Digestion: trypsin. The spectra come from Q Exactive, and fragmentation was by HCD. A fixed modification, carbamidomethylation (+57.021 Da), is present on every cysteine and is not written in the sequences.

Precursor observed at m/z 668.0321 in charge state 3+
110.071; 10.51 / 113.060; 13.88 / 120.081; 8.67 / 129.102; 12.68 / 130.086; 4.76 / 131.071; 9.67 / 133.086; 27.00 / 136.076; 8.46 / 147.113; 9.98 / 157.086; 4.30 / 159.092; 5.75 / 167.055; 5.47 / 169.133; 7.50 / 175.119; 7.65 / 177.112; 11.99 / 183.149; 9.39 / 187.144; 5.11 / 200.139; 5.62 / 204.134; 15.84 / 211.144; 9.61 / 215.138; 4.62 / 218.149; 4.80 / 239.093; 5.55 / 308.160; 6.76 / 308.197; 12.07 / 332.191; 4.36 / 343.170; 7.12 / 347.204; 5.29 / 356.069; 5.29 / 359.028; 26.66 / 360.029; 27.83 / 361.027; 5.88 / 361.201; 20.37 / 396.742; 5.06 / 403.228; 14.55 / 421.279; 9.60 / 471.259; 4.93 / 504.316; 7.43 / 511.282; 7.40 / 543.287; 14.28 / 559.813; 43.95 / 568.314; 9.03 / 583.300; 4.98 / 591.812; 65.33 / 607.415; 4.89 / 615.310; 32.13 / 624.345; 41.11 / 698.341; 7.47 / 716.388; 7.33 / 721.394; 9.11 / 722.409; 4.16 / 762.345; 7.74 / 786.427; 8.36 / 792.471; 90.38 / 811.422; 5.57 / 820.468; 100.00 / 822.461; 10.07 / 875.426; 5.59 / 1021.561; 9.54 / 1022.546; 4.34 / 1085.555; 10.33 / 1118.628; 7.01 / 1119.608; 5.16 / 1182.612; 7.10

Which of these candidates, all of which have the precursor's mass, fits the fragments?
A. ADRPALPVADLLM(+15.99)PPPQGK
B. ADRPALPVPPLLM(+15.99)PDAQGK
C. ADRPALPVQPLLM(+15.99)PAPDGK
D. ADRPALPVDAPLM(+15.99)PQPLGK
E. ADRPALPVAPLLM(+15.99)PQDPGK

The answer is B. Looking at matched b and y ions, we get 11 for A, 17 for B, 9 for C, 10 for D and 9 for E.

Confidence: 99%
Peak identities: 129.10 -> y1-H2O | 130.09 -> y1-NH3 | 147.11 -> y1 | 183.15 -> int LP-CO | 204.13 -> y2 | 211.14 -> int LP | 308.16 -> y6++ | 308.20 -> int PPL | 332.19 -> y3 | 343.17 -> b3 | 361.20 -> b7++ | 403.23 -> y4 | 421.28 -> int PPLL | 471.26 -> int PLLM(+15.99) | 504.32 -> int PVPPL | 543.29 -> y10++ | 559.81 -> y11-CH4SO++ | 568.31 -> int PPLLM(+15.99) | 583.30 -> y11-NH3++ | 591.81 -> y11++ | 615.31 -> y6 | 624.35 -> b6 | 698.34 -> y7-CH4SO | 721.39 -> b7 | 762.35 -> y7 | 792.47 -> a8 | 820.47 -> b8 | 875.43 -> y8 | 1021.56 -> y10-CH4SO | 1085.56 -> y10 | 1182.61 -> y11